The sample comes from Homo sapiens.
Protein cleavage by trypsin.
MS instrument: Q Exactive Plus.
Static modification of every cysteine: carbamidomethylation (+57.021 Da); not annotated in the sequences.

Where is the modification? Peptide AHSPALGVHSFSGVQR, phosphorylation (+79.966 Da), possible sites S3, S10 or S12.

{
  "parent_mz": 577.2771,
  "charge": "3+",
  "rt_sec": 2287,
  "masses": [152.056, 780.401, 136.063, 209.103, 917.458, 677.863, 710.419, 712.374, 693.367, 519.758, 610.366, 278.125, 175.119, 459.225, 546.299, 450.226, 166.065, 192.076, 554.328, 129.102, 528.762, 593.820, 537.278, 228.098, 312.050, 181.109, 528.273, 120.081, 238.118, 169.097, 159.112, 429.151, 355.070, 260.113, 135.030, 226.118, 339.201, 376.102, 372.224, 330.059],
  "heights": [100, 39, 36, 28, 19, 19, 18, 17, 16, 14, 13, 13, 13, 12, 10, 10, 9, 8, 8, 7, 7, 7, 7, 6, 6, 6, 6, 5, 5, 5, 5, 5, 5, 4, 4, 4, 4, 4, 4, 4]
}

Fits S3, not S10: y13^2+ at 677.863, y7 at 780.401 and y8 at 917.458. y13^2+ at 677.863, y7 at 780.401 and y8 at 917.458 can be matched with the modification on S3, but not with it on S12. AHS[+79.9663]PALGVHSFSGVQR, modified at S3.

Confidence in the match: near certain
Peak labels: 120.081 Imm-F, 169.097 int(PA), 175.119 y1, 181.109 a2, 209.103 b2, 278.125 b3-H3PO4, 339.201 int(PALG), 376.102 b3, 450.226 y8-H2O^2+, 528.273 y10-H2O^2+, 528.762 y10-NH3^2+, 537.278 y10^2+, 546.299 y5, 593.820 y11^2+, 677.863 y13^2+, 693.367 y6, 712.374 y14-H3PO4^2+, 780.401 y7, 917.458 y8